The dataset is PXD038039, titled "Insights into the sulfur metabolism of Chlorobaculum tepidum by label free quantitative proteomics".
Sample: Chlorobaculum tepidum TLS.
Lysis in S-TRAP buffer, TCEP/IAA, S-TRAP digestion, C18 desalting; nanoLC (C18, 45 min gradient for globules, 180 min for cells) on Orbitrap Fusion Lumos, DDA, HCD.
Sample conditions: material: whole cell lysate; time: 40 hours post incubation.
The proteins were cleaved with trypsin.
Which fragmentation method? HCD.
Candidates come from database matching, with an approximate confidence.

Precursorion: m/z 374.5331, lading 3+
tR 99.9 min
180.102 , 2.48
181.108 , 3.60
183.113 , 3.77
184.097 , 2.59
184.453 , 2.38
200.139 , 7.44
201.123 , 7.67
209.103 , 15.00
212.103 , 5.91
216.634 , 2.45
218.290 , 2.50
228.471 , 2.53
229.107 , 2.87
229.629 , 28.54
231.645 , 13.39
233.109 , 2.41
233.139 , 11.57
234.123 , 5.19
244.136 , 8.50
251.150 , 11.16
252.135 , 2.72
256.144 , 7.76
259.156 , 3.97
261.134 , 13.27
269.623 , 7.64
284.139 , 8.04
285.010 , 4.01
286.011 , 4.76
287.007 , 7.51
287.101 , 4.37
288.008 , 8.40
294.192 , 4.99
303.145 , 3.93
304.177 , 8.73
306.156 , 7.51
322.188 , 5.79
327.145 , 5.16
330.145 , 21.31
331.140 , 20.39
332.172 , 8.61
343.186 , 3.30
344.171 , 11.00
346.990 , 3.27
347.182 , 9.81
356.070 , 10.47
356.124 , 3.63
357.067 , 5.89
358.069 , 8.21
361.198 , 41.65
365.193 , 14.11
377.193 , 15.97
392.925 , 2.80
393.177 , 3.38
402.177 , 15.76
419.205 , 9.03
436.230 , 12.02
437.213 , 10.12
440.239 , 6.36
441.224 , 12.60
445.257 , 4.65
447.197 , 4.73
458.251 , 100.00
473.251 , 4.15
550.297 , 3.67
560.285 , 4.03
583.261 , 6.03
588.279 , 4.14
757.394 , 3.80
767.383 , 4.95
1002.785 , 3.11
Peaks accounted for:
* 361.198 = y2 +WR
* 458.251 = y3 +P
* 229.629 = y3 2+
* 757.394 = y6 +AID
* 365.193 = b3 +NIH
* 436.230 = b4 +A
* 343.186 = y2-H2O
* 344.171 = y2-NH3
* 440.239 = y3-H2O
* 441.224 = y3-NH3
* 347.182 = b3-H2O
* 419.205 = b4-NH3
* 200.139 = a2
* 322.188 = internal IHA
* 437.213 = internal HAID
Interpretation: NIHAIDPWR, probability 0.98
Molecular formula: C51H76N16O13
Monoisotopic mass: 1120.5778 Da
Mass error: -0.3 ppm
Cleavages seen: 4 of 8
Protein match: magnesium chelatase (CT1955, H2VFJ5)
Observed mass: 1120.577 Da
Order taken from the database: N1-H3, I5-D6, W8-R9